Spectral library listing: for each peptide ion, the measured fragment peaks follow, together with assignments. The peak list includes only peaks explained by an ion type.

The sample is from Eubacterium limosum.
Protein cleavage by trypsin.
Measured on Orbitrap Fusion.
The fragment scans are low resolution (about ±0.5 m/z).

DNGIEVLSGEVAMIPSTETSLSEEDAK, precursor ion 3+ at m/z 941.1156
333.23 75 y3
383.12 99 b4-NH3
462.36 106 y4
591.28 254 y5
592.17 87 y5 isotope
611.20 290 b6-NH3
678.24 388 y6
697.49 424 y13²⁺
754.00 306 y14²⁺
791.31 130 y7
819.45 261 y15²⁺
848.70 84 b17-H2O²⁺
855.09 203 y16²⁺
904.38 214 y17²⁺
972.37 72 b19²⁺
979.42 90 y9
997.56 999 y19²⁺
1016.05 66 b20²⁺
1040.90 764 y20²⁺
1097.20 502 y21²⁺
1147.31 205 y22²⁺
1167.46 194 b12-NH3
1168.54 69 b12-NH3 isotope
1211.88 293 y23²⁺
1393.63 171 y13
Match probability: 0.99